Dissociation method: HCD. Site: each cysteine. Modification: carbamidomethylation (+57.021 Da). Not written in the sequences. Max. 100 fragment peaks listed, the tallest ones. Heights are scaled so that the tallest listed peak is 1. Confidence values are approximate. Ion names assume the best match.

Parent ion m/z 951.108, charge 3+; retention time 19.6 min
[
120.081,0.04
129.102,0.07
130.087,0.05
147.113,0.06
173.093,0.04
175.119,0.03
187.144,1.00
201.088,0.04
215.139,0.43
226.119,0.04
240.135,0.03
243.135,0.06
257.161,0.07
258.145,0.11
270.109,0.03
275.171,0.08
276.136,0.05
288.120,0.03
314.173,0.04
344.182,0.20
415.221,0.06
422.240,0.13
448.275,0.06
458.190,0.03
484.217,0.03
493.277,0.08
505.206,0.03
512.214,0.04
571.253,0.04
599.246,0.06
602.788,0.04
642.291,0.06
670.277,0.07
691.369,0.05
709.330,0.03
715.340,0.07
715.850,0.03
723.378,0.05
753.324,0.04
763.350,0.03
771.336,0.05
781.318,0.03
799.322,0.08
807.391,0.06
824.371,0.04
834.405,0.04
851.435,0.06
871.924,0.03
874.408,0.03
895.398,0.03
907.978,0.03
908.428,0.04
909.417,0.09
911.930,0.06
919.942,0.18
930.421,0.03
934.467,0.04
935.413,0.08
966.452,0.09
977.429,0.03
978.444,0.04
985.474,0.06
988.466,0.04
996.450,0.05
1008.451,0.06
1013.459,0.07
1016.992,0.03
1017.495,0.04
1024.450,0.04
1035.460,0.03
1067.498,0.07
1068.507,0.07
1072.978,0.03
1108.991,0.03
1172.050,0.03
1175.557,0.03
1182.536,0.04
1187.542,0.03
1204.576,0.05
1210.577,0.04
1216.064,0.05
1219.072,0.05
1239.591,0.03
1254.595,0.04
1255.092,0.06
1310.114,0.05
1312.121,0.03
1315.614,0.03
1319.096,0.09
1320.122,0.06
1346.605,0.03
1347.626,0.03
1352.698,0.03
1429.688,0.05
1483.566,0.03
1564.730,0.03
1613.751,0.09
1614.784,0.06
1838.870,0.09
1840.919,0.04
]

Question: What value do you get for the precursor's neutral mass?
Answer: With 1.00728 as the proton mass, (m/z − 1.00728) × 3 = 2850.302 Da.

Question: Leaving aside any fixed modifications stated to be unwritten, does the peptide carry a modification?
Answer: Nope.

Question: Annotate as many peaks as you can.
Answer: 147.11 y1 +K, 275.17 y2 +Q, 422.24 y3 +F, 493.28 y4 +A, 723.38 y6 +TE, 851.44 y7 +Q, 966.45 y8 +D, 1067.50 y9 +T, 1204.58 y10 +H, 602.79 y10 2+, 1429.69 y12 +PQ, 715.34 y12 2+, 1613.75 y14 +PS, 807.39 y14 2+, 1838.87 y17 +PGA, 919.94 y17 2+, 988.47 y18 2+ +H, 1016.99 y19 2+ +G, 1175.56 y22 2+ +STE, 1219.07 y23 2+ +S, 1254.60 y24 2+ +A, 1319.10 y25 2+ +E, 215.14 b2 +TL, 344.18 b3 +E, 415.22 b4 +A, 1013.46 b10, 824.37 b17 2+, 129.10 y1-H2O, 130.09 y1-NH3, 257.16 y2-H2O, 258.15 y2-NH3, 834.41 y7-NH3, 1187.54 y10-NH3, 1315.61 y11-NH3, 1008.45 y19-NH3 2+, 1072.98 y20-NH3 2+, 1310.11 y25-H2O 2+, 187.14 a2, 173.09 int EA-CO, 201.09 int EA, 226.12 int PQ, 243.14 int LE, 270.11 int EAS-H2O, 276.14 int FQ, 288.12 int EAS, 314.17 int LEA, 120.08 imm F, 1017.50 y19 2+ isotope, 1068.51 y9 isotope, 1255.09 y24 2+ isotope

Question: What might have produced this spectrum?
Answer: TLEASSTEGHPGAPSPQHTDQTEAFQK
Estimated probability: 0.99